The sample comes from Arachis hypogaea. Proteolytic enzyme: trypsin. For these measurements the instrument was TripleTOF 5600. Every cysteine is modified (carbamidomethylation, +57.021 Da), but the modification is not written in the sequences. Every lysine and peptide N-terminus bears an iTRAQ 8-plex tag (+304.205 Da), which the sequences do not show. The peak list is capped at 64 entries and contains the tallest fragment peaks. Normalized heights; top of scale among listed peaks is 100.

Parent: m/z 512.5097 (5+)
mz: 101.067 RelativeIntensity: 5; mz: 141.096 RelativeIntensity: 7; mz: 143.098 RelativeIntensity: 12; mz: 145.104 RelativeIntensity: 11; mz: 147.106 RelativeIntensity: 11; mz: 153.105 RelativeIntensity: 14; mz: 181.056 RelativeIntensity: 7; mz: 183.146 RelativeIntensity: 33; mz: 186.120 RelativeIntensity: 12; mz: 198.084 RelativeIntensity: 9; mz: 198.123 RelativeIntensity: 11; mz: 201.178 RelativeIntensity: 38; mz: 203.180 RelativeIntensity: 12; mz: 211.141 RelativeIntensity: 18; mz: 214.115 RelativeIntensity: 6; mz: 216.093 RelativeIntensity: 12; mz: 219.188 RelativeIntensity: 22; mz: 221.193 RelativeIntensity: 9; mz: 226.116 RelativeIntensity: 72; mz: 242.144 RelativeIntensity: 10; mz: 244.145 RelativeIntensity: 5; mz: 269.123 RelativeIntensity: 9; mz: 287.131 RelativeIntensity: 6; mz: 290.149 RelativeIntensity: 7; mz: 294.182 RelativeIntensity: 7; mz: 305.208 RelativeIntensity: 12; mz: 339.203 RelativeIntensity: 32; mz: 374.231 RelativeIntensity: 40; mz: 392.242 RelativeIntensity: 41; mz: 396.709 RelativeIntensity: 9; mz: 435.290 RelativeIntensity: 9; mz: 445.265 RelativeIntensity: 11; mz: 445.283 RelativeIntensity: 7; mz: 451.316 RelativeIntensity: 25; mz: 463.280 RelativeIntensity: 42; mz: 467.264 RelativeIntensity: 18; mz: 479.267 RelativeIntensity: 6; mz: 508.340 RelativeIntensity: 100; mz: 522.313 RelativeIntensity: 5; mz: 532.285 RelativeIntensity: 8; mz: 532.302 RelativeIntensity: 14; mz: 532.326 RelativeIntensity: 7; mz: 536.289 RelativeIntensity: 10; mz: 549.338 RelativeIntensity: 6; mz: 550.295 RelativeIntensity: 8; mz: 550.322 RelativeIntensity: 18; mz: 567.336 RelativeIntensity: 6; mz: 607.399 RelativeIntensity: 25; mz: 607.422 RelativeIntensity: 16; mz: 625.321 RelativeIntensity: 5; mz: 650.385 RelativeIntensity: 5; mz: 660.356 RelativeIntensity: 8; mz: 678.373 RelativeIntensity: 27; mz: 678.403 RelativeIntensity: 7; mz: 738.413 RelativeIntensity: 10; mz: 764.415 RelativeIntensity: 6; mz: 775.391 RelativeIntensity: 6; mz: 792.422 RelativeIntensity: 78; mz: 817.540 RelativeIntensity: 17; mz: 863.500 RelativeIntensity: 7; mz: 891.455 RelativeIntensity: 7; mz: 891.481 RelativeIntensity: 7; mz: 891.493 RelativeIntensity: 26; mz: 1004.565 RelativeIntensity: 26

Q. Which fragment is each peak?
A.
- 451.316: y1
- 508.340: y2
- 607.399: y3
- 817.540: y5
- 392.242: b1
- 463.280: b2
- 550.322: b3
- 678.373: b4
- 792.422: b5
- 891.481: b6
- 1004.565: b7
- 445.265: b2-18
- 532.302: b3-18
- 660.356: b4-18
- 775.391: b5-17
- 435.290: a2
- 522.313: a3
- 764.415: a5
- 198.123: int(PQ-28)
- 226.116: int(PQ)
- 339.203: int(IPQ)

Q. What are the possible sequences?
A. SASQNVIPQLQSALPLVGK [very strong, 99%]

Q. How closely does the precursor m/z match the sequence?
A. The error is +2.7 ppm relative to the theoretical m/z of 512.5083.